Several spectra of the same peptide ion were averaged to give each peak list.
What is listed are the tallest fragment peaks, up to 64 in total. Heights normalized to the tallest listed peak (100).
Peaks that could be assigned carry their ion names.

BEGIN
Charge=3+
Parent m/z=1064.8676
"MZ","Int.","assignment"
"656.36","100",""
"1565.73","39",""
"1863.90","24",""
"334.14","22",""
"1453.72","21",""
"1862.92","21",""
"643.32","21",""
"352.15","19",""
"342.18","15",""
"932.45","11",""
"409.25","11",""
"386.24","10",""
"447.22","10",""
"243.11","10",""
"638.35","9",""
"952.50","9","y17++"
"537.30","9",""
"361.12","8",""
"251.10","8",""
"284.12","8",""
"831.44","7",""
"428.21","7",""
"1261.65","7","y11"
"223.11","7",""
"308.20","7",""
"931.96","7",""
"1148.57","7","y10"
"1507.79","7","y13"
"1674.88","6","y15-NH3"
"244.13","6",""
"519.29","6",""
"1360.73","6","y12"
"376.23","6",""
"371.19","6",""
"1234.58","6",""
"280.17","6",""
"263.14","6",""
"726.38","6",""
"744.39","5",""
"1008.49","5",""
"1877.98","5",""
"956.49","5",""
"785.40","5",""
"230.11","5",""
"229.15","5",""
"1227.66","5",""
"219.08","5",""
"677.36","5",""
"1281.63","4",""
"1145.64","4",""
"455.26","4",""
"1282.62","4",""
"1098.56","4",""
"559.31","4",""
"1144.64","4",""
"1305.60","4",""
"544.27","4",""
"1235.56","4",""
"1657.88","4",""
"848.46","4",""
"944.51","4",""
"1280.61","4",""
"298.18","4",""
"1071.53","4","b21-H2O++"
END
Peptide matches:
1. EN[+0.9840]SLGGIKDM[+15.9949]GGLPDALFVIDADHEHIAIK [weak]

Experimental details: Sample organism: Escherichia coli. The fragments were produced by HCD.